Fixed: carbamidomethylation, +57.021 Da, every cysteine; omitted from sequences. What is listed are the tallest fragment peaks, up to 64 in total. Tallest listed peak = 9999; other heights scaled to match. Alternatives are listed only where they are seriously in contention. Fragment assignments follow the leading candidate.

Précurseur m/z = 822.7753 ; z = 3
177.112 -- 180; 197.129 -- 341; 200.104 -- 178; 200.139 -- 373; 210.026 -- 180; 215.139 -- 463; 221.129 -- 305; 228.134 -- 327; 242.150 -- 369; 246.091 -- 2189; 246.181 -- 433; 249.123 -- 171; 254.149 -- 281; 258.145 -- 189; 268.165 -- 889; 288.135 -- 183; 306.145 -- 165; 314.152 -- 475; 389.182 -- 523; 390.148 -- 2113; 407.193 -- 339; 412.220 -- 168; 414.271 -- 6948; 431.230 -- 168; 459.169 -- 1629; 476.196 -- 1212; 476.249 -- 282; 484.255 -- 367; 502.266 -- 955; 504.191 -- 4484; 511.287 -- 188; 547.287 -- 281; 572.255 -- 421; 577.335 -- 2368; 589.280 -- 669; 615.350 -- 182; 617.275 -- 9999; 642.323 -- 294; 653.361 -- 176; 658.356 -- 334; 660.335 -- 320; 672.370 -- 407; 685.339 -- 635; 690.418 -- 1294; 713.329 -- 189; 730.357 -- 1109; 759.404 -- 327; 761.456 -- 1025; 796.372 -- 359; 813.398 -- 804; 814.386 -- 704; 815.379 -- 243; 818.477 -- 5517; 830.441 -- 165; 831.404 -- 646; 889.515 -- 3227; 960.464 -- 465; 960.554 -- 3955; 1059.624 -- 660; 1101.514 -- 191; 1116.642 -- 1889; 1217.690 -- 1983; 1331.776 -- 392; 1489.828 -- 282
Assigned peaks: 246.181 y(2) +VK; 414.271 y(4) +PA; 577.335 y(5) +Y; 690.418 y(6) +L; 761.456 y(7) +A; 818.477 y(8) +G; 889.515 y(9) +A; 960.554 y(10) +A; 1059.624 y(11) +V; 1116.642 y(12) +G; 1217.690 y(13) +T; 390.148 b(3) +(pyro)-QFM; 504.191 b(4) +N; 617.275 b(5) +L; 730.357 b(6) +L; 831.404 b(7) +T; 713.329 b(6)-NH3; 813.398 b(7)-H2O; 814.386 b(7)-NH3; 960.464 b(8)-H2O; 476.196 a(4); 589.280 a(5); 197.129 int. LT-H2O; 200.104 int. AAG; 200.139 int. NL-CO; 215.139 int. LT; 221.129 int. TF-CO; 228.134 int. NL; 242.150 int. VAA; 246.091 int. MN; 249.123 int. TF; 258.145 int. TGV; 268.165 int. PAV; 288.135 int. TFG-H2O; 306.145 int. TFG; 407.193 int. TFGT; 431.230 int. YPAV
Proposed peptides:
* (pyro)-QFMNLLTFGTITGVAAGALYPAVK (almost certain)
Modified residues: cyclisation to pyroglutamate on the N-terminus
Formula: C116H180N26O31S
Theoretical neutral mass: 2465.3029 Da
Precursor error: +0.5 ppm
Explained intensity: 85%
Bonds covered: 16 of 23
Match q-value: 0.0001
Protein: Cytochrome b6-f complex iron-sulfur subunit 2 (petC2, P26290)

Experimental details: The sample was taken from Synechocystis sp. PCC 6803 substr. GT-I. Recorded for this sample: strain: PCC 6803 substrain GT-I; material: cells; medium: BG-11; setting: turbidostat photobioreactor, artificial day-night light regime, 7% CO2. Peptides were produced with trypsin as the protease. The instrument in this experiment was Q Exactive HF; ions were fragmented by HCD.